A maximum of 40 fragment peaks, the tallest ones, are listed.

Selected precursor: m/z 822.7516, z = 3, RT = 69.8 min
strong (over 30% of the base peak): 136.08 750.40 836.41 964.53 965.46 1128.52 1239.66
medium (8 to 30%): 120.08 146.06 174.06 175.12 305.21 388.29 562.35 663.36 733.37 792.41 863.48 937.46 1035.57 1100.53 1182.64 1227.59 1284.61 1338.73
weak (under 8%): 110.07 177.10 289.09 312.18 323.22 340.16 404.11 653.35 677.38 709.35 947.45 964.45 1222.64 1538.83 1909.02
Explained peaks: 750.40 -> y6, 965.46 -> b5, 1239.66 -> y11, 136.08 -> immonium Y, 1128.52 -> b6, 836.41 -> b4, 964.53 -> y8, 1035.57 -> y9, 120.08 -> immonium F, 1338.73 -> y12, 663.36 -> internal DDK[+304.2071], 863.48 -> y7, 792.41 -> internal DDK[+304.2071]E, 174.06 -> b1, 1284.61 -> b8, 1227.59 -> b7, 146.06 -> a1, 733.37 -> y6-NH3, 175.12 -> y1, 1182.64 -> y10, 1100.53 -> a6, 562.35 -> internal K[+304.2071]E, 937.46 -> a5, 305.21 -> intact tag, 110.07 -> immonium H, 677.38 -> internal DK[+304.2071]E, 653.35 -> y5, 1222.64 -> y11-NH3, 312.18 -> y2, 340.16 -> internal PNQ, 289.09 -> b2, 404.11 -> b3, 947.45 -> b5-H2O
Best hit: [+42.0106]-MDDK[+304.2071]EYVGFATLPNQVHR, 0.99
Modified residues: acetylation on the N-terminus and a TMTpro tag on K4; Molecular formula: C103[13C]7H169N27[15N]2O33S; Theoretical neutral mass: 2465.2334 Da; Precursor error: -0.2 ppm; Matched intensity: 93%; Cleavages seen: 15 of 17; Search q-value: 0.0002; From protein: Sept4 protein (Septin4, A0JN02); Position in protein: 1-18; Protein's organism: Rattus norvegicus

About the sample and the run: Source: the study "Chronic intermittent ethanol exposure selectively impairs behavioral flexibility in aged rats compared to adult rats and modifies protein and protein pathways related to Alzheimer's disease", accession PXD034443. Organism: Rattus norvegicus. The sample: material: hippocampus; time: aged (70 weeks old at start); tmt mix: ethanol gavage and water gavage rats; fraction: 20. The peptides come from proteins digested with trypsin. Measurements were performed with Q Exactive HF as the instrument.